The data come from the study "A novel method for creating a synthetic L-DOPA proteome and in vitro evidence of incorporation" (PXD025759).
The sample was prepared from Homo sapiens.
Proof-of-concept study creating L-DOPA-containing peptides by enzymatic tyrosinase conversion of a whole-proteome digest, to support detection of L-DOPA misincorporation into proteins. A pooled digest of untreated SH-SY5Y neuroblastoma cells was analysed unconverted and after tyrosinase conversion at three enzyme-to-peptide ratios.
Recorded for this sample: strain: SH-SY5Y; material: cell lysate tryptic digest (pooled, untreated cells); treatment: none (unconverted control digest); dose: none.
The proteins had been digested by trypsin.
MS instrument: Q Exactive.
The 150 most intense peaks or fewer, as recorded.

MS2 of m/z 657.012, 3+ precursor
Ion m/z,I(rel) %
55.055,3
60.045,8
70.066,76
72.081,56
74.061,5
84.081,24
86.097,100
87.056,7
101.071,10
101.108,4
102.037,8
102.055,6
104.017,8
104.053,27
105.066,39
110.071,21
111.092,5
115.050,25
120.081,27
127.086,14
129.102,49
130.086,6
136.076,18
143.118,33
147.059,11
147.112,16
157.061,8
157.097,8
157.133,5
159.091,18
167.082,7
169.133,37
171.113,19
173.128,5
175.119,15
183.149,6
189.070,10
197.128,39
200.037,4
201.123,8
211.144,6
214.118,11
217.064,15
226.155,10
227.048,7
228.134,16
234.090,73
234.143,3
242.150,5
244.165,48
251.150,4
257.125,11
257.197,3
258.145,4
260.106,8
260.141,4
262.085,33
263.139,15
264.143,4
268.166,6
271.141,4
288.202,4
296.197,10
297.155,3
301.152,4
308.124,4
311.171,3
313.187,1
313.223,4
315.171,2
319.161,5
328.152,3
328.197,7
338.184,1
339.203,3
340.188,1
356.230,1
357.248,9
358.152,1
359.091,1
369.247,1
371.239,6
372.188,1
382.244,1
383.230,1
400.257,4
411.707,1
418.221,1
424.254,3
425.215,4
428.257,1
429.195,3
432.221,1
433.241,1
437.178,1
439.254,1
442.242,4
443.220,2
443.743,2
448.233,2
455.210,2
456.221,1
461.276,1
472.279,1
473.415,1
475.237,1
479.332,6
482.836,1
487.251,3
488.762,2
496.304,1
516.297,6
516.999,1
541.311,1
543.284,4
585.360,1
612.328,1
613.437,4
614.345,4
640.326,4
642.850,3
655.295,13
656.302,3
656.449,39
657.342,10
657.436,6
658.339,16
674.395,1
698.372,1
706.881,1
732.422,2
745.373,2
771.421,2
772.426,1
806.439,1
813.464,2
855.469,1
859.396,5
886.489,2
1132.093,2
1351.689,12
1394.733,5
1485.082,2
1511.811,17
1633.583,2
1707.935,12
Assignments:
mz,ion
147.112,y1 +K
74.061,y1++
244.165,y2 +P
357.248,y3 +L
472.279,y4 +D
585.360,y5 +L
732.422,y6 +F
642.850,y11++
706.881,y12++ +Q
1511.811,y13 +V
1707.935,y15 +PV
262.085,b2 +SC[Propionamide]
859.396,b8
129.102,y1-H2O
130.086,y1-NH3
226.155,y2-H2O
1394.733,y12-H2O
698.372,y12-NH3++
60.045,a1
234.090,a2
169.133,internal PV-CO
183.149,internal LP-CO
197.128,internal PV
211.144,internal LP
228.134,internal VQ
251.150,internal HL
296.197,internal PVV
424.254,internal PVVQ
439.254,internal LDLP
70.066,imm. P
72.081,imm. V
84.081,imm. K-NH3
86.097,imm. L/I
101.071,imm. Q
101.108,imm. K
110.071,imm. H
120.081,imm. F
Ranked matches: {"SC[Propionamide]PVVQSSQHLFLDLPK": "confident, 99%"}
Theoretical neutral mass: 1968.0139 Da
Share of listed intensity explained: 53%
Backbone bonds with an ion: 11 of 16
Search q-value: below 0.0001
Source protein: Methionine--tRNA ligase, cytoplasmic (MARS1, P56192)
Protein positions: 440-456
Taxon: Homo sapiens
Neutral mass: 1968.014 Da